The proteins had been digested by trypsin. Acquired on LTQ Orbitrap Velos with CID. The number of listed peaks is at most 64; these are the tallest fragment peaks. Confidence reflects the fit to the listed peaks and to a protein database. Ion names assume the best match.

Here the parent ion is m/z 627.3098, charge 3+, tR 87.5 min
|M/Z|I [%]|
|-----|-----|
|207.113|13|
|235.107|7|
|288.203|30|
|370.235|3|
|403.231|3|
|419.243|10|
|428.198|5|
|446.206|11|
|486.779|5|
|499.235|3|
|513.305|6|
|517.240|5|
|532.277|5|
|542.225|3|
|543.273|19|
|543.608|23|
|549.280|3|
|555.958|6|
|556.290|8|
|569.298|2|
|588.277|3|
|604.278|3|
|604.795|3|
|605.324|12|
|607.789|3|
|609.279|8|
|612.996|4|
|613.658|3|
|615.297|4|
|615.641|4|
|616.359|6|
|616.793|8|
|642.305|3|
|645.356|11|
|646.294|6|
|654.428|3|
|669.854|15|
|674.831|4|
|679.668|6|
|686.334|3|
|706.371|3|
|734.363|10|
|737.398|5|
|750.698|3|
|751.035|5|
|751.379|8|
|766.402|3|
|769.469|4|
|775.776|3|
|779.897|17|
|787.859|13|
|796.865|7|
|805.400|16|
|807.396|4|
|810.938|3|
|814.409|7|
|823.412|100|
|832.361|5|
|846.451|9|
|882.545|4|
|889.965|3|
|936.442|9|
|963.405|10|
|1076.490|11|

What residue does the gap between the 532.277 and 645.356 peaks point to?
Between the peaks lies a gap of 113.079, matching leucine or isoleucine (L/I), for which the residue mass is 113.084.

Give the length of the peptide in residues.
17 residues long.

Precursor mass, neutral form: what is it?
Result 1878.908 Da; calc: (m/z − 1.00728) × 3.

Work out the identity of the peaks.
288.203 -> y2 +LR | 403.231 -> y3 +D | 532.277 -> y4 +E | 645.356 -> y5 +L | 556.290 -> y9^2+ | 669.854 -> y12^2+ +GGL | 751.379 -> y13^2+ +Y | 779.897 -> y14^2+ +G | 823.412 -> y15^2+ +S | 549.280 -> y15^3+ | 235.107 -> b2 +SF | 542.225 -> b5 +SGY | 674.831 -> b13^2+ | 796.865 -> b15^2+ +ED | 814.409 -> y15-18^2+ | 609.279 -> b12-18^2+ | 787.859 -> b15-18^2+ | 207.113 -> a2

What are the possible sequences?
#1 SFSGYGGLSHQ[Deamidated]ILEDLR - probable, 90%